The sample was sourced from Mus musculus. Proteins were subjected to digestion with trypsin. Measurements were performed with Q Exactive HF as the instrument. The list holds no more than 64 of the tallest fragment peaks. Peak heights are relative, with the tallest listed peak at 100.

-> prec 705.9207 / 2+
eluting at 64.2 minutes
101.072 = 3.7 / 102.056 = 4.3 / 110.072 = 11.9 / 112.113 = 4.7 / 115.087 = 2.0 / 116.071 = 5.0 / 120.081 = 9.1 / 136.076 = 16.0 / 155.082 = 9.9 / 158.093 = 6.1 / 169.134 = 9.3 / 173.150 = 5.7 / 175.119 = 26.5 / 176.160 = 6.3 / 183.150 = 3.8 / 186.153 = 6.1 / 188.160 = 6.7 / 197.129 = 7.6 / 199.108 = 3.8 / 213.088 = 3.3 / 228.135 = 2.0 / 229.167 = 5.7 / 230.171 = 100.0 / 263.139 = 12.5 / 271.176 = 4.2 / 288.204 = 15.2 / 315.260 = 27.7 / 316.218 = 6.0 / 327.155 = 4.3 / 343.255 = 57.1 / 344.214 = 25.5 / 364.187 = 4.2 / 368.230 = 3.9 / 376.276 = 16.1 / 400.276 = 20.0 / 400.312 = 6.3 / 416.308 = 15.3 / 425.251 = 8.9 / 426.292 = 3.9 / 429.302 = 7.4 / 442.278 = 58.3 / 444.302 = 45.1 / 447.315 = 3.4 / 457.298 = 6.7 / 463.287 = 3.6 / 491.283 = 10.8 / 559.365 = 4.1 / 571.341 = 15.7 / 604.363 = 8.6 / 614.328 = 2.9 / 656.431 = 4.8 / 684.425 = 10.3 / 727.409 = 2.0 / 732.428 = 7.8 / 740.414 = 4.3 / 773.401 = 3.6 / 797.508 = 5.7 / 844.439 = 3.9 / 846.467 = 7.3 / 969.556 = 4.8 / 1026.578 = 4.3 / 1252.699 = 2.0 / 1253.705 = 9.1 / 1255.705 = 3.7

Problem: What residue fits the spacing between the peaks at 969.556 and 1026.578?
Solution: Delta = 57.022; match: glycine (G) (residue mass 57.021).

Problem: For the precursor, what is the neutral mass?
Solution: 1409.827 Da, found by subtracting 1.00728 from the m/z and multiplying the difference by 2.

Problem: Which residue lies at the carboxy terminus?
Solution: R, arginine.

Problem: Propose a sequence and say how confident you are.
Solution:
- [+229.1629]-NINLLGDGPLR - 0.99

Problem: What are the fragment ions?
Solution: 158.093 [y1-NH3] | 175.119 [y1] | 230.171 [tag ion] | 271.176 [y2-NH3] | 288.204 [y2] | 316.218 [a1] | 344.214 [b1] | 368.230 [y3-NH3] | 425.251 [y4-NH3] | 429.302 [a2] | 442.278 [y4] | 457.298 [b2] | 571.341 [b3] | 614.328 [y6] | 656.431 [a4] | 684.425 [b4] | 727.409 [y7] | 797.508 [b5] | 969.556 [b7] | 1026.578 [b8]

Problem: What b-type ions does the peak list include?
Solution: b1, b2, b3, b4, b5, b7 and b8.